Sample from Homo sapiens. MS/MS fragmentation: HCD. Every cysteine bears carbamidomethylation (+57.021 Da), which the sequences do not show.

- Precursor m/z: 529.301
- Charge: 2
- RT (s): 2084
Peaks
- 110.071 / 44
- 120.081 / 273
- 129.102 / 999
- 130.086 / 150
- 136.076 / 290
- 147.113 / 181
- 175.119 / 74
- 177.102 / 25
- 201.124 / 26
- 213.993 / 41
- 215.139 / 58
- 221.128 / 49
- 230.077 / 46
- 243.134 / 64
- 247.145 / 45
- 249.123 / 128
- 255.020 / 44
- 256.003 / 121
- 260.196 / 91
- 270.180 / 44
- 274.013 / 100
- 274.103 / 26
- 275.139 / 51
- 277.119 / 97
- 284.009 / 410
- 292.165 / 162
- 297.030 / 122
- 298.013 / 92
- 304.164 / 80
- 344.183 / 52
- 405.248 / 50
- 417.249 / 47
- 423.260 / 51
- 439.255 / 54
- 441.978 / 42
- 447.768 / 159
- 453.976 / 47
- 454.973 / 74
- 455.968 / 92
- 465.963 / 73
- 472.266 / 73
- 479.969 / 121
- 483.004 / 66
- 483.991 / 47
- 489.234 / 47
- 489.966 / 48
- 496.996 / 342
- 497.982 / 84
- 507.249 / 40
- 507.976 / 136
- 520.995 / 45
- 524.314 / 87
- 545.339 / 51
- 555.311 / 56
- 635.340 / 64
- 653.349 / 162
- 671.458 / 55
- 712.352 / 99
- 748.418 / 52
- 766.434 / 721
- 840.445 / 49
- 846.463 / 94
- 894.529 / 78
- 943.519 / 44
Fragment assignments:
129.102 → y1-H2O
130.086 → y1-NH3
136.076 → Imm-Y
147.113 → y1
260.196 → y2
275.139 → b2-NH3
292.165 → b2
344.183 → internal LET
405.248 → b3
423.260 → y3
439.255 → y7-NH3++
447.768 → y7++
635.340 → b5
653.349 → y5
748.418 → y6-H2O
766.434 → y6
894.529 → y7
Assignment: YKLETYLK (very strong)
Mods: none
Explained intensity: 46%
Cleavages seen: 6 of 7
Taxon: Homo sapiens
Stretches of unproven order: E4-T5